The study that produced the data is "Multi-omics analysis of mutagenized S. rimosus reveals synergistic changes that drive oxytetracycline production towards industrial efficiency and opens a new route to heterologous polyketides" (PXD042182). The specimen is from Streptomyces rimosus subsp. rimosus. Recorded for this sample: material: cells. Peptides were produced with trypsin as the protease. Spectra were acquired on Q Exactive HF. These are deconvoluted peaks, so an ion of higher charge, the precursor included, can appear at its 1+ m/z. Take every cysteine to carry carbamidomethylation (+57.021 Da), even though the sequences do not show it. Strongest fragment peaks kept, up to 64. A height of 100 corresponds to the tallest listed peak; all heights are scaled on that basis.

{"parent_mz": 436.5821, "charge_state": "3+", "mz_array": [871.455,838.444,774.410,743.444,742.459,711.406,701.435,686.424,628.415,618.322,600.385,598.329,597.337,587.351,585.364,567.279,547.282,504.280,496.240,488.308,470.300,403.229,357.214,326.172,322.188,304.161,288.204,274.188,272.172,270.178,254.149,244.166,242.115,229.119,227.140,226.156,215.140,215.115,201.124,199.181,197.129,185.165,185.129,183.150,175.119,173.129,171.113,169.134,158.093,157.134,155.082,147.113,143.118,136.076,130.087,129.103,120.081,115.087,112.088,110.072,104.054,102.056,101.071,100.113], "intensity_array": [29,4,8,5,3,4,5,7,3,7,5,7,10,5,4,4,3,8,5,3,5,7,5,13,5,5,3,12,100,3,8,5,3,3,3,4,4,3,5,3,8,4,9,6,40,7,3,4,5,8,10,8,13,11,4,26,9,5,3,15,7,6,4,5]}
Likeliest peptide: LDKLPGSPLDPR (prob. 99%)
Modifications: none | Chemical formula: C58H98N16O18 | Monoisotopic mass: 1306.7245 Da | Precursor error: -0.0 ppm | Explained intensity: 38% | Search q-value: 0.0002 | Protein match: ABC-2 family transporter protein (SRIMR7_32620, A0ABY3ZAV4) | Protein positions: 81-92 | Taxon: Streptomyces rimosus
Annotated peaks:
mz,ion
175.119,y1
272.172,y2
597.337,y5
838.444,y8
229.119,b2
357.214,b3
470.300,b4
711.406,b7
158.093,y1-17
227.140,b4-17^2
201.124,a2
242.115,internal PGS
326.172,internal PLD
567.279,internal PGSPLD
112.088,R-17 immonium